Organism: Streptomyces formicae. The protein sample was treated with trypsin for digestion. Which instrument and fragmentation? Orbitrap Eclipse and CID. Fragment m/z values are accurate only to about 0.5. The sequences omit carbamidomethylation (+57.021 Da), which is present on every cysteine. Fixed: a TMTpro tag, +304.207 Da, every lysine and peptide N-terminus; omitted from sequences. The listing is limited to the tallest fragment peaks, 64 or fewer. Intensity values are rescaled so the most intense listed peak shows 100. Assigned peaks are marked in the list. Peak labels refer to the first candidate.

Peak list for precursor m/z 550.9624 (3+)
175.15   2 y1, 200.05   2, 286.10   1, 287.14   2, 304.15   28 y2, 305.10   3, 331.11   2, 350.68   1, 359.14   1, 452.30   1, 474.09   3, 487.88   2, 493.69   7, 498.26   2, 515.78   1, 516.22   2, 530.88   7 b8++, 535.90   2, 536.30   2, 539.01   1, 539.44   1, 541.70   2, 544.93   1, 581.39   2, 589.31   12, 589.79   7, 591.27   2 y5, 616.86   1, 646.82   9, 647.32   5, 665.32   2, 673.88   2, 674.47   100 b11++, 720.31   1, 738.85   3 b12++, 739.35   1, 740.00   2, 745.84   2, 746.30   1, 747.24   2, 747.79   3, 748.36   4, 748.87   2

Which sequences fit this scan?
1) RGGGVSLETADER	99%

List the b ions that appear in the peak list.
b8, b11 and b12.